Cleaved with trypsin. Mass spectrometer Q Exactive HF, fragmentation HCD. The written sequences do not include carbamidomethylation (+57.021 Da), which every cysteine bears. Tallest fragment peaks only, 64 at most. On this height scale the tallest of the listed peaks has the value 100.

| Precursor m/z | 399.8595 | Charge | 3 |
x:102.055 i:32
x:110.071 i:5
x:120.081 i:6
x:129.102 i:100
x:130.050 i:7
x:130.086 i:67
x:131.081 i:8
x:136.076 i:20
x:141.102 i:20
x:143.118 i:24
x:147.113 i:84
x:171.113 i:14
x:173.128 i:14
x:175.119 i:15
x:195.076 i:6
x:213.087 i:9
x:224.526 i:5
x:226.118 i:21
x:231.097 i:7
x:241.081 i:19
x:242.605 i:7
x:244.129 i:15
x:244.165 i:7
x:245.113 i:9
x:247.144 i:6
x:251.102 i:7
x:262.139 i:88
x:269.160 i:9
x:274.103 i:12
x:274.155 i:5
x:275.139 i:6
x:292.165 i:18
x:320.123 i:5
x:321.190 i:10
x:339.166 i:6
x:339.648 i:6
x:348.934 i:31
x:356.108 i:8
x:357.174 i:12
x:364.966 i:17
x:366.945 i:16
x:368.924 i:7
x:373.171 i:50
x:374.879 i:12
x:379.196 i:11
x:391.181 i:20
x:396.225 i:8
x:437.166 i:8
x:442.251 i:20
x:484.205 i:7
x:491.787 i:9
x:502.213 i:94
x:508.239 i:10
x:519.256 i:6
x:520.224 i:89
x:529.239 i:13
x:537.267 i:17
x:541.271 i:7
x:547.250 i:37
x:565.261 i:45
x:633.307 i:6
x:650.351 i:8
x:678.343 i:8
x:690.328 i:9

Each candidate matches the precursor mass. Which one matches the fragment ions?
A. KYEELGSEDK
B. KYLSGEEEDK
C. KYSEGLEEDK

C - KYSEGLEEDK. Count the b and y ions that match: 4 for A, 6 for B and 11 for C.

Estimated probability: 99%
Fragment annotation: 129.102 (y(1)-H2O+), 502.213 (y(4)-H2O+), 520.224 (y(4)+), 262.139 (y(2)+), 147.113 (y(1)+), 130.086 (y(1)-NH3+), 373.171 (y(3)-H2O+), 565.261 (b(5)+), 547.250 (b(5)-H2O+), 102.055 (immonium E), 143.118 (internal-GL-CO), 136.076 (immonium Y), 391.181 (y(3)+), 292.165 (b(2)+), 537.267 (a(5)+), 244.129 (y(2)-H2O+), 171.113 (internal-GL), 274.103 (internal-SEG), 379.196 (b(3)+), 508.239 (b(4)+), 690.328 (y(6)+), 245.113 (y(2)-NH3+), 437.166 (internal-YSEG), 678.343 (b(6)+), 650.351 (a(6)+), 251.102 (internal-YS), 275.139 (b(2)-NH3+), 633.307 (y(5)+), 274.155 (b(2)-H2O+)